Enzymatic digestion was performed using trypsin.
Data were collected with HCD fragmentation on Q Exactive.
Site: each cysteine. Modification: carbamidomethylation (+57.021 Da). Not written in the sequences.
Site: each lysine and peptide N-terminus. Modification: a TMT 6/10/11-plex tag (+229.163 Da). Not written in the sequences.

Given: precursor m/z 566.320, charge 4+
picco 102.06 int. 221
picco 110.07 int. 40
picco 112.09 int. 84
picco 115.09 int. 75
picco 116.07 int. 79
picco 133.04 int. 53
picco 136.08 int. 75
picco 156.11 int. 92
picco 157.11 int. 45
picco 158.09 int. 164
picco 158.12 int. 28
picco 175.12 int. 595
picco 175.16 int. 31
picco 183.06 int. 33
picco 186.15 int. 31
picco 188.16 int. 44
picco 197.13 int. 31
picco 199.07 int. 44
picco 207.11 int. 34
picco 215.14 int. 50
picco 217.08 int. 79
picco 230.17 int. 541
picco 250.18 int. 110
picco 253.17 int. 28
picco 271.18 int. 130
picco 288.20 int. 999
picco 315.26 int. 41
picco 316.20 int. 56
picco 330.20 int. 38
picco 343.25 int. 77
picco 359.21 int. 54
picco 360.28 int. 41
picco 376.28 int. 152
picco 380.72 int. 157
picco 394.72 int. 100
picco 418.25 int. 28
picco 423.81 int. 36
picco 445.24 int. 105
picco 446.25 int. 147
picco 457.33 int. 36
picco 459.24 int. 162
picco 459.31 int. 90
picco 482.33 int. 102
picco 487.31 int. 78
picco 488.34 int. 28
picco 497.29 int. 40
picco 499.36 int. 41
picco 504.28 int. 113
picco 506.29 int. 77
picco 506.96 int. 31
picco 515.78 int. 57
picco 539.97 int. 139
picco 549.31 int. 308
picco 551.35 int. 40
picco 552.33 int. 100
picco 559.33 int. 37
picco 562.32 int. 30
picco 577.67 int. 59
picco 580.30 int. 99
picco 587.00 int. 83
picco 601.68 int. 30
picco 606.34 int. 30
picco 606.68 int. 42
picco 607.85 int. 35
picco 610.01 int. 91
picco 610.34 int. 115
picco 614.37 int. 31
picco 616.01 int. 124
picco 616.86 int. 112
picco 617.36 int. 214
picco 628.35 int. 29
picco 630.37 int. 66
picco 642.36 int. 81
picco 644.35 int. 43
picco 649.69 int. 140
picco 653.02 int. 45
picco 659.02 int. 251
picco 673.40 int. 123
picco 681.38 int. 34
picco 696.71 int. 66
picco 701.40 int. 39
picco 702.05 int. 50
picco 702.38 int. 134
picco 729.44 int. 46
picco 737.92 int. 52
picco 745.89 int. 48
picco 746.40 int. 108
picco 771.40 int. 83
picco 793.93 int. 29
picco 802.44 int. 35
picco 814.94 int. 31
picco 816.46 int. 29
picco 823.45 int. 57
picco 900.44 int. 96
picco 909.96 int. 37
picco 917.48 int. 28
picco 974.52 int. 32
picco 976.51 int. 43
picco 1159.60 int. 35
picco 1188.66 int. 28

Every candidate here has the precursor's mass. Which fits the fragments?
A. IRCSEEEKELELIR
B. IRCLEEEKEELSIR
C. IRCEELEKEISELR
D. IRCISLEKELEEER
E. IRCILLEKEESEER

Pick C, IRCEELEKEISELR. How many b and y ions does each candidate match? 11 for A, 21 for B, 26 for C, 9 for D and 8 for E.

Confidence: 99%
Fragment assignments: 175.12 -> y1, 288.20 -> y2, 504.28 -> y4, 617.36 -> y5, 746.40 -> y6, 552.33 -> y7(2+), 616.86 -> y8(2+), 673.40 -> y9(2+), 737.92 -> y10(2+), 802.44 -> y11(2+), 343.25 -> b1, 499.36 -> b2, 250.18 -> b2(2+), 330.20 -> b3(2+), 394.72 -> b4(2+), 917.48 -> b5, 459.24 -> b5(2+), 515.78 -> b6(2+), 1159.60 -> b7, 580.30 -> b7(2+), 506.29 -> b8(3+), 823.45 -> b9(2+), 549.31 -> b9(3+), 587.00 -> b10(3+), 616.01 -> b11(3+), 659.02 -> b12(3+), 157.11 -> y1-18, 158.09 -> y1-17, 271.18 -> y2-17, 607.85 -> y8-18(2+), 793.93 -> y11-17(2+), 482.33 -> b2-17, 642.36 -> b3-17, 771.40 -> b4-17, 900.44 -> b5-17, 814.94 -> b9-17(2+), 315.26 -> a1, 199.07 -> int SE-18, 217.08 -> int SE, 459.31 -> int EK-28, 487.31 -> int EK, 729.44 -> int ELEK, 102.06 -> immonium E, 112.09 -> immonium R-17, 133.04 -> immonium C(cam), 230.17 -> cleaved tag